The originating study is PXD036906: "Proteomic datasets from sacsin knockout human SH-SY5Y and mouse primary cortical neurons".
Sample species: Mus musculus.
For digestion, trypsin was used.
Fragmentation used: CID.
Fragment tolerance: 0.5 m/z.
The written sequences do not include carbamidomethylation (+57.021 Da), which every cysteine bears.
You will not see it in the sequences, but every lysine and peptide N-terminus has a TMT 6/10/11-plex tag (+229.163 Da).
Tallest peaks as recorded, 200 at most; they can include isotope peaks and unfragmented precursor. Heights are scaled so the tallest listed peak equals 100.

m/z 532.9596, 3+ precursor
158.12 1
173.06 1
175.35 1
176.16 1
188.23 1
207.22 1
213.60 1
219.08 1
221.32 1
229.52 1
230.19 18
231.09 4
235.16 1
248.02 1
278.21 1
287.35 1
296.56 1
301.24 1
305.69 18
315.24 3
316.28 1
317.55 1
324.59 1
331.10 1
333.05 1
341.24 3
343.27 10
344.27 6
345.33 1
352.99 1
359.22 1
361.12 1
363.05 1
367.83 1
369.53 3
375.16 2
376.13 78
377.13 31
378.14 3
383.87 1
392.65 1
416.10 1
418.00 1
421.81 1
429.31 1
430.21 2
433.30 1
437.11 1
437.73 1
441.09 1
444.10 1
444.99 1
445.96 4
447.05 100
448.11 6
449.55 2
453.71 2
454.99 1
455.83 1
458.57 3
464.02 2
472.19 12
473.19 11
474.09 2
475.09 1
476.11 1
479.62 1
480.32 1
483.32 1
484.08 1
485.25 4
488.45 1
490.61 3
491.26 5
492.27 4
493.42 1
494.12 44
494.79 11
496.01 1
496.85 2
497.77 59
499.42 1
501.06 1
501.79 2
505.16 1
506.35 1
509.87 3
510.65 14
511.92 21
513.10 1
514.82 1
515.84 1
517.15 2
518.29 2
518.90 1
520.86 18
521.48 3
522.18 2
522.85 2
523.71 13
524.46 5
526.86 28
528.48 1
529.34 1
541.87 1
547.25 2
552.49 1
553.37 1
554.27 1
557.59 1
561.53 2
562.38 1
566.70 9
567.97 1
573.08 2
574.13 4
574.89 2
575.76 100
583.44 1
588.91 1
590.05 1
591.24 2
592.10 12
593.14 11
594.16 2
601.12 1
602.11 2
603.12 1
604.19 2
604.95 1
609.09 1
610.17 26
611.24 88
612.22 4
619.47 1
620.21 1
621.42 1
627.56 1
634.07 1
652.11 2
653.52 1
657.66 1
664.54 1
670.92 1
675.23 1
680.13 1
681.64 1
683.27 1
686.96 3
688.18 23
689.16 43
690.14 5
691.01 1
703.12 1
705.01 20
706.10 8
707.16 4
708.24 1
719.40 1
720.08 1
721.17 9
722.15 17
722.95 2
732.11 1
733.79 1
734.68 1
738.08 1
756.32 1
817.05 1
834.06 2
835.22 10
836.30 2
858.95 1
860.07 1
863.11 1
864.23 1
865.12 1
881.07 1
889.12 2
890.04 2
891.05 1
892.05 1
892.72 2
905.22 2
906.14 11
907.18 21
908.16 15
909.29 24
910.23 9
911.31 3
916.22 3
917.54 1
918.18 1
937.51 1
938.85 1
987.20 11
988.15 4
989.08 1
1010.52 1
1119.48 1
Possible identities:
1. GETSTPGGAYAK (confident)
PTMs: only the fixed ones
Theoretical neutral mass: 1595.8561 Da
Precursor mass error: +0.6 ppm
Intensity explained: 54%
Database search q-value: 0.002
From protein: G-protein coupled receptor-associated sorting protein 1 (Gprasp1, Q5U4C1)
Position in protein: 64-75
Identified fragments:
376.13 → y1
447.05 → y2
610.17 → y3
305.69 → y3^2+
341.24 → y4^2+
369.53 → y5^2+
497.77 → y8^2+
591.24 → y10^2+
604.19 → b4
705.01 → b5
916.22 → b8
458.57 → b8^2+
987.20 → b9
494.12 → b9^2+
575.76 → b10^2+
611.24 → b11^2+
592.10 → y3-H2O
721.17 → y5-NH3
566.70 → b10-H2O^2+
526.86 → parent-H2O^3+
448.11 → y2 isotope
706.10 → b5 isotope
988.15 → b9 isotope